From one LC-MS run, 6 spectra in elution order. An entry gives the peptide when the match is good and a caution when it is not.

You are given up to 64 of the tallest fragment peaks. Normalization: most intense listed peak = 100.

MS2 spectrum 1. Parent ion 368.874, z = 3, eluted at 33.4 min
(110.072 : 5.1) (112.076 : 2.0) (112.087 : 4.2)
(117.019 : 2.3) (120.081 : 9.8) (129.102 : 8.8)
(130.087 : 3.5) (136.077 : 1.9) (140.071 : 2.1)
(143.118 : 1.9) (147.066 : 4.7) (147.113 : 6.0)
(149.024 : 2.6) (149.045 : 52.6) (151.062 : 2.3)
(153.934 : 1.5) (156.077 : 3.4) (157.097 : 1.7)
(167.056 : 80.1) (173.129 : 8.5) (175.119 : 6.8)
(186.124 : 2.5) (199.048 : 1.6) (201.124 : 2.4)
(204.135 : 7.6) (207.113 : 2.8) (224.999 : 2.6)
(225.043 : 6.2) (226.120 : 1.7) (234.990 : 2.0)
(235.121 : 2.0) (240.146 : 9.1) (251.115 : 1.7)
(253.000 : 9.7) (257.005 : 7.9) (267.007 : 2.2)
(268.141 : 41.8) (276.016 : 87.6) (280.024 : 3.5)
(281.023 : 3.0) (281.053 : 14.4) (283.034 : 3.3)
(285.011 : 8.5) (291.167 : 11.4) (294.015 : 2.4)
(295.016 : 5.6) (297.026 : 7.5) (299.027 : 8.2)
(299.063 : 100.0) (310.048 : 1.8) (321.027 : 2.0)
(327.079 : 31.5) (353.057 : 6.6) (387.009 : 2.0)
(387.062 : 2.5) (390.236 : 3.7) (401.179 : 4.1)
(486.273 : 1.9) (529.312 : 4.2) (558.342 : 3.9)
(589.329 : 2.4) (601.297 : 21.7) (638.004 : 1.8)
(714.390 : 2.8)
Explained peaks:
147.113 y1 +K
204.135 y2 +G
291.167 y3 +S
390.236 y4 +V
201.124 b2 +SI
486.273 b4 +RE
601.297 b5 +D
129.102 y1-H2O
130.087 y1-NH3
186.124 y2-H2O
173.129 a2
112.087 immonium R-NH3
Leading candidate: SIREDIVSGK selected as M+1 (prob. 90%)
Bonds covered: 7 of 9; Protein match: Peptidyl-prolyl cis-trans isomerase Pin1 (PIN1, Q9SL42)

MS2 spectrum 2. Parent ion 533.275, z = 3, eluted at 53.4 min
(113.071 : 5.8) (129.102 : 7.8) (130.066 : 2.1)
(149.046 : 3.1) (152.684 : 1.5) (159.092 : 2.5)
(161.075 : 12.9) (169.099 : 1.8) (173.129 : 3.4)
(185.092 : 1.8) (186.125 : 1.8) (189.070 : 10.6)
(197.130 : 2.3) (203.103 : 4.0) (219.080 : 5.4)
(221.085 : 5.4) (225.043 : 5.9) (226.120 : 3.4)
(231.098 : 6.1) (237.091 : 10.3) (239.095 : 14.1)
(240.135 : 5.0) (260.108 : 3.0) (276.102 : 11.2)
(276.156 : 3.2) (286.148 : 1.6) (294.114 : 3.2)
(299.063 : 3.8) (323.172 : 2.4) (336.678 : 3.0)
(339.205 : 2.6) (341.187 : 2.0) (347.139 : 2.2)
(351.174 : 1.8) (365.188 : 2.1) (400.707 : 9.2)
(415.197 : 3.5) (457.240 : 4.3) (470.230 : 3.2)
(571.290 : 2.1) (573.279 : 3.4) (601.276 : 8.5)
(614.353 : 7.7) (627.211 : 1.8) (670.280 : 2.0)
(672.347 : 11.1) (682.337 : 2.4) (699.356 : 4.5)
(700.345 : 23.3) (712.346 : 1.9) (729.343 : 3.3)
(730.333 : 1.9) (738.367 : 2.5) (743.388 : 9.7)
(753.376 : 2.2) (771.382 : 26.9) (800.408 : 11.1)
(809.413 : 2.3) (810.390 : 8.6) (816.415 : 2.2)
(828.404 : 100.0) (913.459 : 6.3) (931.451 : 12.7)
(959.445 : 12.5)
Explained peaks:
276.156 y2 +KE
614.353 y5 +PQL
365.188 y6++ +D
816.415 y7 +S
913.459 y8 +P
457.240 y8++
231.098 b2 +TE
130.066 y2-NH3++
712.346 y6-NH3
203.103 a2
Leading candidate: TEIPAATPSDPQLKE selected as M+1 (prob. 70%)

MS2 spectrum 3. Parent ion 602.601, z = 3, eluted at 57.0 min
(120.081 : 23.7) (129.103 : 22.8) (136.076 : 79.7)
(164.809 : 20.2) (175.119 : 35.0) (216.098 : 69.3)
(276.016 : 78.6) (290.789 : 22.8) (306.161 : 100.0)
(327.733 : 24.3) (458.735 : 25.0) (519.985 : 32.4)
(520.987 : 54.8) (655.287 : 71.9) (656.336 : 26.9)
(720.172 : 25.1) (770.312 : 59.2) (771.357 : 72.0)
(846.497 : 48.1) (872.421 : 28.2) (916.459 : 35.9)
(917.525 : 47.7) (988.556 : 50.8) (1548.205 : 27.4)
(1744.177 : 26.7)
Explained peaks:
175.119 y1 +R
306.161 y2 +M
655.287 y5 +SFD
770.312 y6 +D
656.336 b6
771.357 b7 +D
872.421 b8 +T
120.081 immonium F
136.076 immonium Y
Leading candidate: VREEAADTYDSFDMR selected as M+1 (prob. 99%)
Bonds covered: 7 of 14

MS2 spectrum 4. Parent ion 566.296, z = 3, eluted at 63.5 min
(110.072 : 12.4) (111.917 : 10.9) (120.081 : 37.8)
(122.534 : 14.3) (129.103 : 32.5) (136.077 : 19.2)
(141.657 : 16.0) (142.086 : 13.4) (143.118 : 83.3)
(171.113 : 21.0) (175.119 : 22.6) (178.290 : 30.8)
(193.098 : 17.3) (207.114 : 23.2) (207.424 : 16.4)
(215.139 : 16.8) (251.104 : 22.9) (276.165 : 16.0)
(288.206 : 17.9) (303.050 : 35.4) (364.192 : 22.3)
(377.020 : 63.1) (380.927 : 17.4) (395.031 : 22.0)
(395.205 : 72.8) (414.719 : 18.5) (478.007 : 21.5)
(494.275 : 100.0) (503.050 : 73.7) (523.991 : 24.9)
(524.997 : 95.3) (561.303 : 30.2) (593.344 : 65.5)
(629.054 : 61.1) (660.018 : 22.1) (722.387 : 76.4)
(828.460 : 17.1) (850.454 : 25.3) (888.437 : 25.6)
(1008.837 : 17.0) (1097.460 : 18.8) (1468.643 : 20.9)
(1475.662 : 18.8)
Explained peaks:
175.119 y1 +R
395.205 y3 +YG
494.275 y4 +V
593.344 y5 +V
722.387 y6 +E
850.454 y7 +Q
171.113 b2 +GL
561.303 b5 +FKD
364.192 b7-H2O++
414.719 b8-H2O++
143.118 a2
120.081 immonium F
136.077 immonium Y
Leading candidate: GLFKDPSTQEVVYGR selected as M+1 (prob. 99%)
Bonds covered: 8 of 14

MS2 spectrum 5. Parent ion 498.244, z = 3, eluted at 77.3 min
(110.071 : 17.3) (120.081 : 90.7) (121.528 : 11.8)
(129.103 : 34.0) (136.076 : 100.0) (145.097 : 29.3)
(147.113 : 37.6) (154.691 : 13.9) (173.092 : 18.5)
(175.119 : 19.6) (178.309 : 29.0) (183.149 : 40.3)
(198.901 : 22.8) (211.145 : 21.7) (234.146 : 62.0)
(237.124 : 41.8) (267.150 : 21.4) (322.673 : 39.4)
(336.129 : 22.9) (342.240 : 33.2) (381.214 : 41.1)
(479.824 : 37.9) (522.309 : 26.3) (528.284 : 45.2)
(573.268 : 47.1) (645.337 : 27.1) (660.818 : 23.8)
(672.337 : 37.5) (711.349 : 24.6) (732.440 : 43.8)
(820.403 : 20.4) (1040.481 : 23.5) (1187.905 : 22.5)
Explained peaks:
147.113 y1 +K
234.146 y2 +S
381.214 y3 +F
528.284 y4 +F
820.403 y6 +YE
173.092 b2 +AT
573.268 b5 +ERD
672.337 b6 +V
129.103 y1-H2O
145.097 a2
120.081 immonium F
136.076 immonium Y
Leading candidate: ATERDVYEFFSK selected as M+1 (prob. 99%)
Bonds covered: 7 of 11

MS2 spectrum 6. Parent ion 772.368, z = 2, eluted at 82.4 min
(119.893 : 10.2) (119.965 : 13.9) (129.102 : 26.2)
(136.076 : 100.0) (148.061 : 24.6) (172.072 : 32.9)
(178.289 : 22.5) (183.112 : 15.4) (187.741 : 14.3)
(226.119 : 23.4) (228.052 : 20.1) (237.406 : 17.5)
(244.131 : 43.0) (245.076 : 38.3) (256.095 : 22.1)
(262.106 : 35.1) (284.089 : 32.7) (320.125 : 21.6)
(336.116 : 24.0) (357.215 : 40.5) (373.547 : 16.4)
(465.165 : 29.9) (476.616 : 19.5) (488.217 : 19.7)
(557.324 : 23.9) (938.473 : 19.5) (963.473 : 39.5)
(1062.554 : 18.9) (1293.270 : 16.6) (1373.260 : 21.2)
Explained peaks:
148.061 y1 +E
262.106 y2 +N
244.131 b2 +DK
357.215 b3 +I
557.324 b5 +SI
963.473 b9
1062.554 b10 +V
245.076 y2-NH3
465.165 y4-NH3
226.119 b2-H2O
172.072 internal GN
320.125 internal FGD
136.076 immonium Y
Leading candidate: DKISISFGDVYGNE (prob. 99%)
Bonds covered: 7 of 13; Peptide ends: one end was not made by the enzyme

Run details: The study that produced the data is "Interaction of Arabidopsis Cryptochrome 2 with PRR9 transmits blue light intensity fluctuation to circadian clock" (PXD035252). Sample: Arabidopsis thaliana. Two-week-old PRR9:PRR9-GFP seedlings, 5 h blue light; GFP-Trap immunoprecipitation, on-bead trypsin digestion; 20 cm EASY-Spray C18 nanoLC, 75 min gradient; Orbitrap Fusion Lumos DDA with HCD; Proteome Discoverer 2.4 with phosphorylation as variable modification. Recorded for this sample: genotype: PRR9:PRR9-GFP transgenic; material: seedlings; treatment: blue light 40 µmol m-2 s-1; time: 5 h blue light from ZT0 (ZT5); medium: MS medium with 3% sucrose; extract: GFP-Trap immunoprecipitation of PRR9-GFP, on-bead trypsin digest. For digestion, trypsin was used. Instrument used: Orbitrap Fusion Lumos. Fragmentation used: HCD.